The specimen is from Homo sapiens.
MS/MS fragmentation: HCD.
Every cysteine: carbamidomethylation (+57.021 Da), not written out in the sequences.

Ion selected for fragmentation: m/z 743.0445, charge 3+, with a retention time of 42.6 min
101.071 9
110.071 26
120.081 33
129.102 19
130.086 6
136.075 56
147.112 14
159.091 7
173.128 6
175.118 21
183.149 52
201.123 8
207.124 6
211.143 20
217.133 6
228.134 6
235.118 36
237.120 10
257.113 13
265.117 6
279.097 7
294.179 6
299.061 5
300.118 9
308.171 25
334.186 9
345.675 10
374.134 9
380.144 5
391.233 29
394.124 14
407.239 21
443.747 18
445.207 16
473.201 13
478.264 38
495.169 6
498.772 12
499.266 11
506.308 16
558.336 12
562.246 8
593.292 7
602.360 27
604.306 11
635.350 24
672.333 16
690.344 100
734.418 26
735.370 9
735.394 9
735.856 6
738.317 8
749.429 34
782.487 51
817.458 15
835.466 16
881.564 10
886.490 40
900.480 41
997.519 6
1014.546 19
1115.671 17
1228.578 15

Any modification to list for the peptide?
Yes, the peptide bears deamidation on N16.

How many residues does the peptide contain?
A total of 20 residues.

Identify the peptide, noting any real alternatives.
GLHVVEVTYDDVPIPN(+0.98)SPFK, near certain, 99%

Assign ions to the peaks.
147.112: y1 | 294.179: y2 | 391.233: y3 | 478.264: y4 | 593.292: y5 | 690.344: y6 | 345.675: y6++ | 900.480: y8 | 308.171: b3 | 407.239: b4 | 506.308: b5 | 635.350: b6 | 734.418: b7 | 835.466: b8 | 1228.578: b11 | 129.102: y1-H2O | 130.086: y1-NH3 | 672.333: y6-H2O | 817.458: b8-H2O | 173.128: int(VT-CO) | 183.149: int(PI-CO) | 201.123: int(VT) | 211.143: int(PI) | 265.117: int(TY) | 279.097: int(YD) | 300.118: int(PN(+0.98)S) | 380.144: int(TYD) | 394.124: int(YDD) | 495.169: int(TYDD) | 110.071: H immonium | 120.081: F immonium | 136.075: Y immonium